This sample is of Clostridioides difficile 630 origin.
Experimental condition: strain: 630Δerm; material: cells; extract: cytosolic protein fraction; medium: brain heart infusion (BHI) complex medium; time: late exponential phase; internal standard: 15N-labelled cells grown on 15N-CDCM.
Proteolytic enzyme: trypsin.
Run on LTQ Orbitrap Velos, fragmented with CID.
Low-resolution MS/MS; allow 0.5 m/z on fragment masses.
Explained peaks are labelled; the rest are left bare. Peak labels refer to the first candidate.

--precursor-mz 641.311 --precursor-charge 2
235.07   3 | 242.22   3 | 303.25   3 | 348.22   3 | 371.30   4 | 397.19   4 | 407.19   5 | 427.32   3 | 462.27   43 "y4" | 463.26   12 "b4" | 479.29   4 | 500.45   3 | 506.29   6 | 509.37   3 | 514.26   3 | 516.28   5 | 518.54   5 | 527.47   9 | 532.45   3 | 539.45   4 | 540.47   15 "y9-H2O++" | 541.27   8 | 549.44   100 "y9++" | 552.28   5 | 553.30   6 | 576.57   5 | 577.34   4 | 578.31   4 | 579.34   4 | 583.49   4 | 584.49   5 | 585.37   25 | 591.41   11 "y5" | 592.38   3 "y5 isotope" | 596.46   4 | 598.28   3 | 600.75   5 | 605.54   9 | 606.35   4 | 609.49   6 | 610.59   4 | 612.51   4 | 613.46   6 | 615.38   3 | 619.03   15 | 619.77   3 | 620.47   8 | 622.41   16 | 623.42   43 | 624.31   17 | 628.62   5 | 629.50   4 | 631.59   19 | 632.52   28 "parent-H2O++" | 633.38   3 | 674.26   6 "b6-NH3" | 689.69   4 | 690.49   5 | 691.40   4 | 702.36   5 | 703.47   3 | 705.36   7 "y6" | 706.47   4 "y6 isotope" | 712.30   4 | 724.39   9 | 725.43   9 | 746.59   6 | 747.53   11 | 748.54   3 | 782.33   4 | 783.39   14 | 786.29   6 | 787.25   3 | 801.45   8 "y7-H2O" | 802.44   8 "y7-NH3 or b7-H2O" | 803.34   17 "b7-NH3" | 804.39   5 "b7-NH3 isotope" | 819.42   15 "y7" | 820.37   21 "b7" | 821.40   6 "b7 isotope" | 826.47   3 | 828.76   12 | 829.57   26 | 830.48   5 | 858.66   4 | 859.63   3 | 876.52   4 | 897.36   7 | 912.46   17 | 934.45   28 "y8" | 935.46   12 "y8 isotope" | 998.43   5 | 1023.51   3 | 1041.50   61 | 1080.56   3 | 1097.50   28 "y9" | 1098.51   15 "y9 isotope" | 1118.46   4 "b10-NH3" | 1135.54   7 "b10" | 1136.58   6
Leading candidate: ALYDNNEPFAK (confident)
PTMs: none
Elemental formula: C58H84N14O19
Share of listed intensity explained: 41%
Bonds covered: 7 of 10
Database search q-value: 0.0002
Protein: DUF4116 domain-containing protein (CD630_08090, Q18A04)
Precursor neutral mass: 1280.607 Da
Stretches of unproven order: A1-L2, P8-A10